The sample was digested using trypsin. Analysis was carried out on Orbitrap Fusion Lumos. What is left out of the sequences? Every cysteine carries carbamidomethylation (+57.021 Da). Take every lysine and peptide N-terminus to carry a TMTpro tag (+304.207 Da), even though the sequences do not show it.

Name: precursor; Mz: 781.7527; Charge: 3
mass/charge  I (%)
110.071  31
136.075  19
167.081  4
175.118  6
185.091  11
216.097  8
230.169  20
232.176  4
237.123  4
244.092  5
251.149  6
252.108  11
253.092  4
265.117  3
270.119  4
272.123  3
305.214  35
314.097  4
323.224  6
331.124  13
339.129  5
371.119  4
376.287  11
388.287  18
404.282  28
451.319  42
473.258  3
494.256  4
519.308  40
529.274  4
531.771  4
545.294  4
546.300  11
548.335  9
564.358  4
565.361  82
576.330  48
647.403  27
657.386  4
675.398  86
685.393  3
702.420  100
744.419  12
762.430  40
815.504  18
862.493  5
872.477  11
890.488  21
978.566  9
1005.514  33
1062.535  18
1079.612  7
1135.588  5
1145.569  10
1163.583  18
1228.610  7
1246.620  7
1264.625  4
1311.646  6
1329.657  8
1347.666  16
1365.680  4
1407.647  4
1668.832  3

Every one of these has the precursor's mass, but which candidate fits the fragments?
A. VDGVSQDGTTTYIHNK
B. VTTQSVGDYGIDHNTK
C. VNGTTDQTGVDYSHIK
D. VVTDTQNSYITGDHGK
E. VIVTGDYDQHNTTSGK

A. Count of matched b and y ions: 18 for A, 2 for B, 2 for C, 2 for D and 2 for E.

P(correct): 0.99
Identified fragments: y1 = 451.319, y2 = 565.361, y3 = 702.420, y4 = 815.504, y5 = 978.566, y6 = 1079.612, y12 = 1668.832, b1 = 404.282, b2 = 519.308, b3 = 576.330, b4 = 675.398, b5 = 762.430, b6 = 890.488, b7 = 1005.514, b8 = 1062.535, b9 = 1163.583, b10 = 1264.625, b11 = 1365.680, y3-NH3 = 685.393, b4-H2O = 657.386, b5-H2O = 744.419, b6-H2O = 872.477, b9-H2O = 1145.569, b10-H2O = 1246.620, b11-H2O = 1347.666, a1 = 376.287, a3 = 548.335, a4 = 647.403, a6 = 862.493, a9 = 1135.588, int. SQ = 216.097, int. TY-CO = 237.123, int. QD = 244.092, int. IH = 251.149, int. HN = 252.108, int. TY = 265.117, int. DGV = 272.123, int. SQD = 331.124, imm H = 110.071, imm Y = 136.075, tag ion = 305.214